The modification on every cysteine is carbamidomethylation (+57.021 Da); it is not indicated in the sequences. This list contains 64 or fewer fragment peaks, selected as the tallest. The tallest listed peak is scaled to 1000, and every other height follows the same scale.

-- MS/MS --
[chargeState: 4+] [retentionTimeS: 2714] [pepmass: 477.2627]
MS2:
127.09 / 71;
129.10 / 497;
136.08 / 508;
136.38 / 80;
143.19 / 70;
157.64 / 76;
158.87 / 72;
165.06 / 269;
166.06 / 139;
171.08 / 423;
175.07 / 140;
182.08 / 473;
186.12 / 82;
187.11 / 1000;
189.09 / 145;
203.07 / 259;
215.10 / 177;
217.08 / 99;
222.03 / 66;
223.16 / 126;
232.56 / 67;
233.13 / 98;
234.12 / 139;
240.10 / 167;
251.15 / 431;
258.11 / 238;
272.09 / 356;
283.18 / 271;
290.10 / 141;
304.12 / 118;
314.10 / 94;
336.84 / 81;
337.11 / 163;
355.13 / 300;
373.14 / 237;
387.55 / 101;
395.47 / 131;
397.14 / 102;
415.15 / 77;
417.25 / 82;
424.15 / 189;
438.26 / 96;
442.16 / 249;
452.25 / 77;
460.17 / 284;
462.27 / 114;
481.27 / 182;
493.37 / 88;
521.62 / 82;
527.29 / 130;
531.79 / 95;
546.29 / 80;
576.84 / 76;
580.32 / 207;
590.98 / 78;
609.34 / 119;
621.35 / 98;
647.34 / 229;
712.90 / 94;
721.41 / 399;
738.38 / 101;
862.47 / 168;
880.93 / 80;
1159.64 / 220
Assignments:
  417.25 y(3)
  546.29 y(4)
  647.34 y(5)
  862.47 y(7)
  481.27 y(8) 2+
  531.79 y(9) 2+
  1159.64 y(10)
  580.32 y(10) 2+
  721.41 y(13) 2+
  395.47 y(14) 4+
  215.10 b(2)
  233.13 b(4) 2+
  187.11 a(2)
  283.18 int PGK
Best hit: DVLHPGKPTVSKTEIRE
Confidence in the match: 0.99
Alternative assignments: none
Modified residues: none | Calculated monoisotopic mass: 1905.0320 Da | Precursor error: -5.4 ppm | Intensity explained: 29% | Bonds covered: 10 of 16 | Protein's organism: Trichoplusia ni | Stretches of unproven order: D1-V2, P5-K7, S11-K12, I15-E17

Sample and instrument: This one is from Trichoplusia ni. Digestion: Asp-N. Instrument and fragmentation method: Orbitrap Exploris 480, HCD.